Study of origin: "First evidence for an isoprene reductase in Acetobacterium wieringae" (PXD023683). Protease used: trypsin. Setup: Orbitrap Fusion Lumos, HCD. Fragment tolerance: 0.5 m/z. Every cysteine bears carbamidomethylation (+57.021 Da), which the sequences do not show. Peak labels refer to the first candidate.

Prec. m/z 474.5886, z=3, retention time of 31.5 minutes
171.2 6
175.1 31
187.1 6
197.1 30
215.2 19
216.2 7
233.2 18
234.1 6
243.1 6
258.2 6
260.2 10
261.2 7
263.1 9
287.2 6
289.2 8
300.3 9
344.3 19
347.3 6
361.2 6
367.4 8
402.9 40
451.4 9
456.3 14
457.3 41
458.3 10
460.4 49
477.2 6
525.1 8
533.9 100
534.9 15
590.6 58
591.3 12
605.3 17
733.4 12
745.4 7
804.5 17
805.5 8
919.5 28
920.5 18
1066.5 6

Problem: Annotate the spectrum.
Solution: y2 +LK 260.2 | y3 +S 347.3 | y5 +EE 605.3 | y6 +K 733.4 | y6++ 367.4 | y7 +A 804.5 | y7++ 402.9 | y8 +D 919.5 | y8++ 460.4 | y9 +F 1066.5 | y9++ 533.9 | y10++ +L 590.6 | b2 +EI 243.1 | y8-H2O++ 451.4 | a2 215.2 | y7 M+1 805.5 | y8 M+1 920.5

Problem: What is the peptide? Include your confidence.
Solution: EILFDAKEESLK
Estimated confidence: 0.99